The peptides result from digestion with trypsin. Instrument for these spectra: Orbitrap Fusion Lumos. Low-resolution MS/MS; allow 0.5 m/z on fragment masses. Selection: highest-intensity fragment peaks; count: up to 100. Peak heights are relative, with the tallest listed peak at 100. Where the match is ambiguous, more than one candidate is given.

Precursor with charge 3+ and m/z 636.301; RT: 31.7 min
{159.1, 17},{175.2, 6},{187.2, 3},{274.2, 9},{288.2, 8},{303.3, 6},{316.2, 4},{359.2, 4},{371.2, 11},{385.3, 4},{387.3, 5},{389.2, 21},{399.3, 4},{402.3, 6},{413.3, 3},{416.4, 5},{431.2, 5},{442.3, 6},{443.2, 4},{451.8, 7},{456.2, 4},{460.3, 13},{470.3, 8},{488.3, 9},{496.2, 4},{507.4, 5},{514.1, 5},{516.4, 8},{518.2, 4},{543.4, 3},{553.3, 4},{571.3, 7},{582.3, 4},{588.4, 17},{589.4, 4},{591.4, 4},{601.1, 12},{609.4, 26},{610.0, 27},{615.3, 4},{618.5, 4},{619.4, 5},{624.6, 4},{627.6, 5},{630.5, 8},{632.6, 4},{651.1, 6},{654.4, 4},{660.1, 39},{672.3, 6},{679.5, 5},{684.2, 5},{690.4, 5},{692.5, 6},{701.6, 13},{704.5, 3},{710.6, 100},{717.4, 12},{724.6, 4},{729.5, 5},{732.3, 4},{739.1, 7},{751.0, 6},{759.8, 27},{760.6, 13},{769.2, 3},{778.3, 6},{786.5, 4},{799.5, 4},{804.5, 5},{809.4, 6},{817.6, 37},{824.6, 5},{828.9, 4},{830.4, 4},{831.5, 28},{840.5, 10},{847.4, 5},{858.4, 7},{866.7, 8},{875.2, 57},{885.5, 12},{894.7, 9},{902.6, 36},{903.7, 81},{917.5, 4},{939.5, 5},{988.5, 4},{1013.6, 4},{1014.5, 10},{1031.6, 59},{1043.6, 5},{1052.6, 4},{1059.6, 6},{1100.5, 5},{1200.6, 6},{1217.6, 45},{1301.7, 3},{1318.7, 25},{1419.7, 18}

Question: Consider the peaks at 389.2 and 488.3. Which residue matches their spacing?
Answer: The interval measures 99.1 and matches valine (V), residue mass 99.1.

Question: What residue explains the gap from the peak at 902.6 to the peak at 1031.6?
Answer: The distance between the peaks is 129.0, which fits the residue mass of glutamate (E), 129.0.

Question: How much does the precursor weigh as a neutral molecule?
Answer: 1905.881 Da, the result of (m/z minus 1.00728) times 3.

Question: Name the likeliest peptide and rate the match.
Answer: TGDDVTTWEANEWVKR
Confidence in the match: 0.99
Other contenders: none

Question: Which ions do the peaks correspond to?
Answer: y1 175.2, y2 303.3, y3 402.3, y4 588.4, y5 717.4, y5^2 359.2, y6 831.5, y7 902.6, y7^2 451.8, y8 1031.6, y8^2 516.4, y9 1217.6, y9^2 609.4, y10 1318.7, y10^2 660.1, y11 1419.7, y11^2 710.6, y12^2 759.8, y13^2 817.6, y14^2 875.2, y15^2 903.7, b3 274.2, b4 389.2, b5 488.3, b7 690.4, y3-NH3 385.3, y7-NH3 885.5, y8-H2O 1013.6, y8-NH3 1014.5, y11-H2O^2 701.6, y15-H2O^2 894.7, b4-H2O 371.2, b5-H2O 470.3, b7-H2O 672.3, a5 460.3, p-H2O^3 630.5